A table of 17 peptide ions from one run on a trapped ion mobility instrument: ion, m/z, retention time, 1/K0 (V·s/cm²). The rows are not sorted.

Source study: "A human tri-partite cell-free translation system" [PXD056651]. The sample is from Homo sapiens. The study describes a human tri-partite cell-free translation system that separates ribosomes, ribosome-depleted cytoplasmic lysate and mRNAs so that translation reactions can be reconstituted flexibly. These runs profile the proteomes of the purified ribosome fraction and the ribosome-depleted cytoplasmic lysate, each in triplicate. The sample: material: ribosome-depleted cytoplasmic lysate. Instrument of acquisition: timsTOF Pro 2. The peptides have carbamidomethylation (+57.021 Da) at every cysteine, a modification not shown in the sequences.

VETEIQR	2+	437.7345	16.5	0.763
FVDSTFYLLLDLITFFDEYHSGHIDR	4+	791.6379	106.1	0.982
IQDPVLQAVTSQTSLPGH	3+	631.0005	83.0	0.890
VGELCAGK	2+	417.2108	17.2	0.736
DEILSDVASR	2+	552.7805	51.3	0.866
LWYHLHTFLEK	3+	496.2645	66.1	0.774
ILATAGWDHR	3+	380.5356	38.4	0.724
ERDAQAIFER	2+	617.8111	32.7	0.916
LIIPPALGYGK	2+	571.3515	81.0	0.884
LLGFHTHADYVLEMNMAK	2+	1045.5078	74.9	1.202
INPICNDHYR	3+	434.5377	26.5	0.737
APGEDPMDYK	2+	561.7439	33.2	0.872
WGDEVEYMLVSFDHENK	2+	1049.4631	95.6	1.205
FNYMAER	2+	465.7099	34.4	0.798
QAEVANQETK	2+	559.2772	9.6	0.850
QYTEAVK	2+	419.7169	14.0	0.795
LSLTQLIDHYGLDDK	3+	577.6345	93.4	0.827